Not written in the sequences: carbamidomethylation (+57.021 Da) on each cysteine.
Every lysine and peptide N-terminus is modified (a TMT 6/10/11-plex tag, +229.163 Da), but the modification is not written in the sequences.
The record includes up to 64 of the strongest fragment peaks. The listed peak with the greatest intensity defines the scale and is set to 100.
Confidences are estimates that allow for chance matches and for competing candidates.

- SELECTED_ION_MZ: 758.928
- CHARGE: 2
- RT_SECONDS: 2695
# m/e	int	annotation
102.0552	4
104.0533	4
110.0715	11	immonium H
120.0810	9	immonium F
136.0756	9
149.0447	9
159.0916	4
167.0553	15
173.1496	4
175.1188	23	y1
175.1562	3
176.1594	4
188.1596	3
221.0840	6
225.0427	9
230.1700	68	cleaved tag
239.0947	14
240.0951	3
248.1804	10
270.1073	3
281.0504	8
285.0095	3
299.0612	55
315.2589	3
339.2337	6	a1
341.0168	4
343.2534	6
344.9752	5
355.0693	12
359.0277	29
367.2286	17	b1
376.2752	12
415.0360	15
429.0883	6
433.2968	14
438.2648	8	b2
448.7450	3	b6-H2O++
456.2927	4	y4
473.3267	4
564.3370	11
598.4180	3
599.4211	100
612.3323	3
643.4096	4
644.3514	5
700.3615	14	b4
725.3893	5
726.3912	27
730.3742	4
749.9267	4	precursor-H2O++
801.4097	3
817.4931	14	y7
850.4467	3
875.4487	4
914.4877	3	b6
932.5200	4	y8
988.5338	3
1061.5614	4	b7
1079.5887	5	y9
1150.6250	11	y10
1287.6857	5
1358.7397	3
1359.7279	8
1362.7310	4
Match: HAFDITFPALR
How sure: 99%
Modified residues: only the fixed ones; Molecular formula: C69[13C]4H110N17[15N]O17; Cleavages seen: 7 of 10; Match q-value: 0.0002; Protein: Malto-oligosyltrehalose synthase (treY, A0ABX6NFD4); Protein positions: 451-461; Protein's organism: Oceanidesulfovibrio marinus; Neutral mass: 1515.841 Da; Residues whose order the peaks leave open: I5-T6, P8-L10

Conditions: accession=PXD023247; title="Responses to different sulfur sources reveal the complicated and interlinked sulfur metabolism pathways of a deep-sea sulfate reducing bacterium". The sample originates from Oceanidesulfovibrio marinus. Conditions of this sample: run type: fraction series; strain: CS1; material: cells. Digested with trypsin. The spectra come from Q Exactive Plus, and fragmentation was by HCD.